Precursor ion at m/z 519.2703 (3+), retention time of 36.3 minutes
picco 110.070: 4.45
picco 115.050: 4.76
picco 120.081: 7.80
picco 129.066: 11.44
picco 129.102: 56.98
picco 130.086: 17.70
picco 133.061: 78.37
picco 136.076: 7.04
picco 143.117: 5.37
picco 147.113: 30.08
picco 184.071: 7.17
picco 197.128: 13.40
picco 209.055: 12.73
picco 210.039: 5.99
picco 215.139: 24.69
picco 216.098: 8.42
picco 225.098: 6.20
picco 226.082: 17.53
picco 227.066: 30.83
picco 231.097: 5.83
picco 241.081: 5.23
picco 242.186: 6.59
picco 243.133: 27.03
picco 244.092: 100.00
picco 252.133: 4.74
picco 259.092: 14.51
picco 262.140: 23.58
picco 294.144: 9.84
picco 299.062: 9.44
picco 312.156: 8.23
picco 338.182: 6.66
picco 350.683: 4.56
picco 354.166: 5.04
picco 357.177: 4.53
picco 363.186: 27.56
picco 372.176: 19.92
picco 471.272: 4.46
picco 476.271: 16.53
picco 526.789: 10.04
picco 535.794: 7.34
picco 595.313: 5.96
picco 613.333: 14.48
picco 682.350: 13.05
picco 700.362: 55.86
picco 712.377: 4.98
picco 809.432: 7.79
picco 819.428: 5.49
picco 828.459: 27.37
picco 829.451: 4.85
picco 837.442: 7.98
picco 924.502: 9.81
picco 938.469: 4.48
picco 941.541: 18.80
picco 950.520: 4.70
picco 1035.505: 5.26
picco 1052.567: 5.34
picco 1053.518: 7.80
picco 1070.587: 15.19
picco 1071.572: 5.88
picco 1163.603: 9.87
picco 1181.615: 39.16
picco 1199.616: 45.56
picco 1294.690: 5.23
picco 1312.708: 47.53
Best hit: DQIEELKSHLTDK
Match probability: 0.99
Formula: C66H110N18O25
Calculated monoisotopic mass: 1554.7890 Da
Error: +0.1 ppm
Backbone bonds with an ion: 11 of 12
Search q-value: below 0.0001
Protein match: Nitronate monooxygenase domain-containing protein (SMACR_01661, A0A8S9A171)
Residues: 59-71
Species: Sordaria macrospora
Measured neutral mass: 1554.789 Da
Ions assigned:
picco 110.070: 4.45 (H immonium)
picco 115.050: 4.76 (?)
picco 120.081: 7.80 (?)
picco 129.066: 11.44 (?)
picco 129.102: 56.98 (y1-H2O)
picco 130.086: 17.70 (y1-NH3)
picco 133.061: 78.37 (?)
picco 136.076: 7.04 (?)
picco 143.117: 5.37 (?)
picco 147.113: 30.08 (y1)
picco 184.071: 7.17 (?)
picco 197.128: 13.40 (int. LT-H2O)
picco 209.055: 12.73 (?)
picco 210.039: 5.99 (?)
picco 215.139: 24.69 (int. LT)
picco 216.098: 8.42 (a2)
picco 225.098: 6.20 (int. SH)
picco 226.082: 17.53 (b2-H2O)
picco 227.066: 30.83 (b2-NH3)
picco 231.097: 5.83 (int. EE-CO)
picco 241.081: 5.23 (int. EE-H2O)
picco 242.186: 6.59 (int. LK)
picco 243.133: 27.03 (int. IE)
picco 244.092: 100.00 (b2)
picco 252.133: 4.74 (?)
picco 259.092: 14.51 (int. EE)
picco 262.140: 23.58 (y2)
picco 294.144: 9.84 (?)
picco 299.062: 9.44 (?)
picco 312.156: 8.23 (?)
picco 338.182: 6.66 (int. SHL)
picco 350.683: 4.56 (y6^2)
picco 354.166: 5.04 (int. IEE-H2O)
picco 357.177: 4.53 (b3)
picco 363.186: 27.56 (y3)
picco 372.176: 19.92 (int. IEE)
picco 471.272: 4.46 (y8^2)
picco 476.271: 16.53 (y4)
picco 526.789: 10.04 (y9-H2O^2)
picco 535.794: 7.34 (y9^2)
picco 595.313: 5.96 (y5-H2O)
picco 613.333: 14.48 (y5)
picco 682.350: 13.05 (y6-H2O)
picco 700.362: 55.86 (y6)
picco 712.377: 4.98 (y12-NH3^2)
picco 809.432: 7.79 (?)
picco 819.428: 5.49 (?)
picco 828.459: 27.37 (y7)
picco 829.451: 4.85 (?)
picco 837.442: 7.98 (?)
picco 924.502: 9.81 (?)
picco 938.469: 4.48 (?)
picco 941.541: 18.80 (y8)
picco 950.520: 4.70 (?)
picco 1035.505: 5.26 (?)
picco 1052.567: 5.34 (y9-H2O)
picco 1053.518: 7.80 (?)
picco 1070.587: 15.19 (y9)
picco 1071.572: 5.88 (?)
picco 1163.603: 9.87 (?)
picco 1181.615: 39.16 (y10-H2O)
picco 1199.616: 45.56 (y10)
picco 1294.690: 5.23 (y11-H2O)
picco 1312.708: 47.53 (y11)

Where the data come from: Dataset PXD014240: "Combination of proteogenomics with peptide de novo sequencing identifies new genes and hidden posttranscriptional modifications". Organism: Sordaria macrospora. Conditions of this sample: strain: R19027 (wild type); genotype: wild type; genome: PRJNA391581; material: mycelium; time: 7 days; medium: BMM liquid medium; method: trypsin digestion, pH 8. Proteins were cut into peptides with trypsin.